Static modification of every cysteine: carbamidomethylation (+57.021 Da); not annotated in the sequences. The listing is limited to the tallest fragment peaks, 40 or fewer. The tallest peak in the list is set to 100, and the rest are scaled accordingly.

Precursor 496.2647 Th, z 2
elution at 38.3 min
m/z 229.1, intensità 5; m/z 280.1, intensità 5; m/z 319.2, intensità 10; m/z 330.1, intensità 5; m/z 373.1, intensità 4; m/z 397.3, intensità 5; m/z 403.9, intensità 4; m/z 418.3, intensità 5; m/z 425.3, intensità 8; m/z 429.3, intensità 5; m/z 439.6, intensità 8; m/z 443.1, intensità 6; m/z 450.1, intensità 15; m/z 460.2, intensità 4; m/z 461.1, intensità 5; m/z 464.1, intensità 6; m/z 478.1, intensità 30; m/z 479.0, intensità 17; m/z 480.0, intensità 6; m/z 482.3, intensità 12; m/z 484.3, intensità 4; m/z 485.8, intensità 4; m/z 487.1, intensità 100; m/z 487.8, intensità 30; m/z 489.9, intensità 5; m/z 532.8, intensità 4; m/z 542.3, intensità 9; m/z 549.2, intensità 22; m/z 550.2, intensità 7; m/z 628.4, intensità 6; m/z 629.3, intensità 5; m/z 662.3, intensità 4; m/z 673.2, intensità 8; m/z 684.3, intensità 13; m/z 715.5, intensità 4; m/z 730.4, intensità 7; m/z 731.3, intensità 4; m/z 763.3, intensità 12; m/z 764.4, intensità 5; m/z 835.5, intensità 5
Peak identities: [(319.2, "y(3)+ +GSR"), (450.1, "y(4)+ +M"), (549.2, "y(5)+ +V"), (662.3, "y(6)+ +I"), (763.3, "y(7)+ +T"), (439.6, "y(8)++ +D"), (229.1, "b(2)+ +ID"), (330.1, "b(3)+ +T"), (443.1, "b(4)+ +I"), (542.3, "b(5)+ +V"), (673.2, "b(6)+ +M"), (730.4, "b(7)+ +G"), (425.3, "b(4)-H2O+"), (487.1, "p-H2O++"), (550.2, "y(5)+ isotope"), (731.3, "b(7)+ isotope"), (764.4, "y(7)+ isotope")]
Call: IDTIVMGSR, almost certain, 99%
PTMs: none
Chemical formula: C41H74N12O14S
Calculated mass: 990.5168 Da
Error: -2.0 ppm
Explained intensity: 56%
Bond coverage: 7 of 8
Neutral mass: 990.515 Da
Order not shown by the fragments: S8-R9

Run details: Protease for the digest: trypsin. The method of fragmentation was CID. Fragment m/z values are accurate only to about 0.5.